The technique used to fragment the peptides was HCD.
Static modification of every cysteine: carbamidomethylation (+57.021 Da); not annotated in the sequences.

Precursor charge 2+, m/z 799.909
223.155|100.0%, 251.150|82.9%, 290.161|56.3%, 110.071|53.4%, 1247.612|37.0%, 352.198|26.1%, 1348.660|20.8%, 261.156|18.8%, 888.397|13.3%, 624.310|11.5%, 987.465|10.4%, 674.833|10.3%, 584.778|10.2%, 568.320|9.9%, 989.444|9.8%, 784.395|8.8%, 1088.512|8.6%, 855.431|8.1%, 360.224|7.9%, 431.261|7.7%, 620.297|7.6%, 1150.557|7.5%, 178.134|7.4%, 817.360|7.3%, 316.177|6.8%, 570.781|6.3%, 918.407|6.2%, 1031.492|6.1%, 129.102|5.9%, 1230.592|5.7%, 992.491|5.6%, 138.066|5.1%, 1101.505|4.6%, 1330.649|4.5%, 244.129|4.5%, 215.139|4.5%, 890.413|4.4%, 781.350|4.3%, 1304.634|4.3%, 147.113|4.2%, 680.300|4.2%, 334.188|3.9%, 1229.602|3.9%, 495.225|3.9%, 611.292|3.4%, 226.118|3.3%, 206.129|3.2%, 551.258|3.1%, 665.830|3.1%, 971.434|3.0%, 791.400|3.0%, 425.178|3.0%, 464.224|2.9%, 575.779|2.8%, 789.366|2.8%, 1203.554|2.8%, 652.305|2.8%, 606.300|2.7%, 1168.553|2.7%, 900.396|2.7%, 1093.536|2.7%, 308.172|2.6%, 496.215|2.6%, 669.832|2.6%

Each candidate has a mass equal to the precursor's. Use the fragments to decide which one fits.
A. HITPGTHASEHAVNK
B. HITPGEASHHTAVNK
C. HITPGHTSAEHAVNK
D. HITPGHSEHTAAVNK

Candidate A, HITPGTHASEHAVNK. b and y ions matched to peaks: 22 for A, 17 for B, 20 for C and 17 for D.

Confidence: 99%
Assigned peaks: [(147.113, "y1"), (261.156, "y2"), (360.224, "y3"), (431.261, "y4"), (568.320, "y5"), (784.395, "y7"), (855.431, "y8"), (992.491, "y9"), (1093.536, "y10"), (1150.557, "y11"), (575.779, "y11²⁺"), (1247.612, "y12"), (624.310, "y12²⁺"), (1348.660, "y13"), (674.833, "y13²⁺"), (251.150, "b2"), (352.198, "b3"), (1031.492, "b10"), (1168.553, "b11"), (584.778, "b11²⁺"), (620.297, "b12²⁺"), (669.832, "b13²⁺"), (129.102, "y1-H2O"), (244.129, "y2-NH3"), (1229.602, "y12-H2O"), (1230.592, "y12-NH3"), (1330.649, "y13-H2O"), (665.830, "y13-H2O²⁺"), (334.188, "b3-H2O"), (611.292, "b12-H2O²⁺"), (223.155, "a2"), (791.400, "p-NH3²⁺"), (215.139, "internal IT"), (308.172, "internal HAV"), (425.178, "internal HASE"), (464.224, "internal PGTHA"), (551.258, "internal PGTHAS"), (110.071, "immonium H")]